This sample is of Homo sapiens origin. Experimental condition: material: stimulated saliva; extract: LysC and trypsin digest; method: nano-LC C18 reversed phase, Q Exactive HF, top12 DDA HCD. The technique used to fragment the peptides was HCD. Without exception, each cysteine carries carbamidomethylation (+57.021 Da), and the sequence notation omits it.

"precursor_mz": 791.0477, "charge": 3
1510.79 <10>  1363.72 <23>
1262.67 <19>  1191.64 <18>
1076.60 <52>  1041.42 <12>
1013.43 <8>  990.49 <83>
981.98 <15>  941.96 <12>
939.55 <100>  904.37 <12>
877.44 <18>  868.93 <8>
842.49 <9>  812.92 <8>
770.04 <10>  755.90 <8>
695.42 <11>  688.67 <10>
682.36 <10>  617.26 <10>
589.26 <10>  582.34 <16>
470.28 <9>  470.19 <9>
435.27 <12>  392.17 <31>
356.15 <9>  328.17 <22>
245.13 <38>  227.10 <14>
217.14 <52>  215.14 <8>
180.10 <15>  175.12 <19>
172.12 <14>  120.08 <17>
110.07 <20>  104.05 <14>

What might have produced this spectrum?
1. MLM[Oxidation]PEENFTADHPFLFFIR (confidence 0.98)

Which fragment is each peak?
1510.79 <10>[y_12]  1363.72 <23>[y_11]
1262.67 <19>[y_10]  1191.64 <18>[y_9]
1076.60 <52>[y_8]  1041.42 <12>[?]
1013.43 <8>[?]  990.49 <83>[y_16 2+]
981.98 <15>[y_16-NH3 2+]  941.96 <12>[y_15 2+]
939.55 <100>[y_7]  904.37 <12>[?]
877.44 <18>[y_14 2+]  868.93 <8>[y_14-NH3 2+]
842.49 <9>[y_6]  812.92 <8>[y_13 2+]
770.04 <10>[?]  755.90 <8>[y_12 2+]
695.42 <11>[y_5]  688.67 <10>[?]
682.36 <10>[y_11 2+]  617.26 <10>[PEENF internal]
589.26 <10>[?]  582.34 <16>[y_4]
470.28 <9>[y_7 2+]  470.19 <9>[PEEN internal]
435.27 <12>[y_3]  392.17 <31>[b_3]
356.15 <9>[PEE internal]  328.17 <22>[b_3-CH4SO]
245.13 <38>[b_2]  227.10 <14>[PE internal]
217.14 <52>[a_2]  215.14 <8>[?]
180.10 <15>[?]  175.12 <19>[y_1]
172.12 <14>[?]  120.08 <17>[F immonium]
110.07 <20>[H immonium]  104.05 <14>[M immonium]

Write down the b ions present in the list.
b2 and b3.

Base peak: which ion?
For m/z 939.55, the assignment is y_7: the last 7 residues (PFLFFIR), charge 1+.

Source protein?
Leukocyte elastase inhibitor (SERPINB1, P30740), residues 345 to 363.

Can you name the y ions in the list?
y1, y3, y4, y5, y6, y7, y8, y9, y10, y11, y12, y13, y14, y15 and y16.